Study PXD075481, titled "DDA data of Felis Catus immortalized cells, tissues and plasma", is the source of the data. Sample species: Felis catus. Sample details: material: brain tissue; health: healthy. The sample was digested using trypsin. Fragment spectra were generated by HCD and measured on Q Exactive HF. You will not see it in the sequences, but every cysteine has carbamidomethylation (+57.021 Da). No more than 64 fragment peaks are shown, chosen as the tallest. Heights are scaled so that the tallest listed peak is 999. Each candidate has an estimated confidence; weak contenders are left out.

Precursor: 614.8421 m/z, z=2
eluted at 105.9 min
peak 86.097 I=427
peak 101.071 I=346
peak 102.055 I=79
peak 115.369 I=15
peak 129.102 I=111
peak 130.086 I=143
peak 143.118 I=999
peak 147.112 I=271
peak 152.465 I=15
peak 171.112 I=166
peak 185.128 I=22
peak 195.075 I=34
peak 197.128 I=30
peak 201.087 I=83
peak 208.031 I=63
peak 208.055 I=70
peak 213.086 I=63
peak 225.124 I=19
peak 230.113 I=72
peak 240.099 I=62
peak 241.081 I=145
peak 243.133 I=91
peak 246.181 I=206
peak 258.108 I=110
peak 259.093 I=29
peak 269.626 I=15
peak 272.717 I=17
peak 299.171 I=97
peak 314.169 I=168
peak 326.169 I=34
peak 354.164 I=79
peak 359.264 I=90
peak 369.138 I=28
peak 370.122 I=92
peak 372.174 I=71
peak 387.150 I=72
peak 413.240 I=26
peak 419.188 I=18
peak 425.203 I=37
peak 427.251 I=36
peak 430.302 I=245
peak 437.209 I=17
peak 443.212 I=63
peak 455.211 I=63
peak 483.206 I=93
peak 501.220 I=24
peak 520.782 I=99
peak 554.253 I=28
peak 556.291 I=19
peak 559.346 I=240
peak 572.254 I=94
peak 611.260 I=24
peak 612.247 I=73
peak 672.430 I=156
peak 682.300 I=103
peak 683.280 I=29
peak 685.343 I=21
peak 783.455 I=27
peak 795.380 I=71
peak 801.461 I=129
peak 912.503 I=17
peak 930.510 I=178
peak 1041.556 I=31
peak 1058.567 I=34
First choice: GIQEEIEALVK
Certainty: confident
Theoretical neutral mass: 1227.6711 Da | Error: -1.2 ppm | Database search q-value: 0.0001 | Protein's organism: Felis catus | Observed mass: 1227.670 Da | Order not shown by the fragments: G1-I2
Fragment assignments:
peak 86.097 I=427 "imm. L/I"
peak 101.071 I=346 "imm. Q"
peak 102.055 I=79 "imm. E"
peak 115.369 I=15 "none"
peak 129.102 I=111 "y1-H2O"
peak 130.086 I=143 "y1-NH3"
peak 143.118 I=999 "a2"
peak 147.112 I=271 "y1"
peak 152.465 I=15 "none"
peak 171.112 I=166 "b2"
peak 185.128 I=22 "int AL"
peak 195.075 I=34 "none"
peak 197.128 I=30 "none"
peak 201.087 I=83 "int EA"
peak 208.031 I=63 "none"
peak 208.055 I=70 "none"
peak 213.086 I=63 "none"
peak 225.124 I=19 "int EI-H2O"
peak 230.113 I=72 "int QE-CO"
peak 240.099 I=62 "int QE-H2O"
peak 241.081 I=145 "int EE-H2O"
peak 243.133 I=91 "int EI"
peak 246.181 I=206 "y2"
peak 258.108 I=110 "int QE"
peak 259.093 I=29 "int EE"
peak 269.626 I=15 "none"
peak 272.717 I=17 "none"
peak 299.171 I=97 "b3"
peak 314.169 I=168 "int IEA"
peak 326.169 I=34 "none"
peak 354.164 I=79 "int EEI-H2O"
peak 359.264 I=90 "y3"
peak 369.138 I=28 "int QEE-H2O"
peak 370.122 I=92 "none"
peak 372.174 I=71 "int EEI"
peak 387.150 I=72 "int QEE"
peak 413.240 I=26 "int EALV"
peak 419.188 I=18 "none"
peak 425.203 I=37 "none"
peak 427.251 I=36 "int IEAL"
peak 430.302 I=245 "y4"
peak 437.209 I=17 "none"
peak 443.212 I=63 "int EIEA"
peak 455.211 I=63 "none"
peak 483.206 I=93 "none"
peak 501.220 I=24 "int EEIE"
peak 520.782 I=99 "y9-H2O++"
peak 554.253 I=28 "none"
peak 556.291 I=19 "none"
peak 559.346 I=240 "y5"
peak 572.254 I=94 "none"
peak 611.260 I=24 "none"
peak 612.247 I=73 "none"
peak 672.430 I=156 "y6"
peak 682.300 I=103 "none"
peak 683.280 I=29 "none"
peak 685.343 I=21 "none"
peak 783.455 I=27 "y7-H2O"
peak 795.380 I=71 "none"
peak 801.461 I=129 "y7"
peak 912.503 I=17 "y8-H2O"
peak 930.510 I=178 "y8"
peak 1041.556 I=31 "y9-NH3"
peak 1058.567 I=34 "y9"